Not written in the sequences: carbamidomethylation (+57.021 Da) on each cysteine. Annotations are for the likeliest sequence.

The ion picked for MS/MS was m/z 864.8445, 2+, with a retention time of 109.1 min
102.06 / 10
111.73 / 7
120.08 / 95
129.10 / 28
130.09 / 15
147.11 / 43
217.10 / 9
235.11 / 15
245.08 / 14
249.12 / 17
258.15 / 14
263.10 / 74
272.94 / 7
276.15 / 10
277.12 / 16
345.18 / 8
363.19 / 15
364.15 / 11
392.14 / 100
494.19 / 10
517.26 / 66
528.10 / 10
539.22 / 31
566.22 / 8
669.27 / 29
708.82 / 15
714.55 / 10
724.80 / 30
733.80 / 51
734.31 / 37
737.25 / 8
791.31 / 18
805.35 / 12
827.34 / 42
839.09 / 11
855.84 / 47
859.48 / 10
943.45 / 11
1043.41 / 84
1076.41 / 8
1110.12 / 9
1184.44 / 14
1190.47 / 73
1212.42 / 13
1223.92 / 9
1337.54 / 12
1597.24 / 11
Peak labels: 147.11: y1; 276.15: y2; 363.19: y3; 517.26: y5; 805.35: y8; 1043.41: y10; 1190.47: y11; 1337.54: y12; 669.27: y12++; 733.80: y13++; 791.31: y14++; 263.10: b2; 392.14: b3; 539.22: b4; 1212.42: b10; 129.10: y1-H2O; 130.09: y1-NH3; 258.15: y2-H2O; 345.18: y3-H2O; 724.80: y13-H2O++; 235.11: a2; 364.15: a3; 855.84: precursor-H2O++; 245.08: internal DE; 249.12: internal EF-CO; 277.12: internal EF; 102.06: Imm-E; 120.08: Imm-F
ID: FDEFFSEGCAPGSEK + a sodium ion in place of a proton (+21.982 Da) (site open), probability 0.90

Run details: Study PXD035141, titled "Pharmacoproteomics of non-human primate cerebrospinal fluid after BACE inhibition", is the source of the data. Organism(s): Macaca mulatta. Sample details: material: cerebrospinal fluid. Peptides were generated by digestion with trypsin. Peptides were fragmented with HCD and the spectra were recorded on Q Exactive.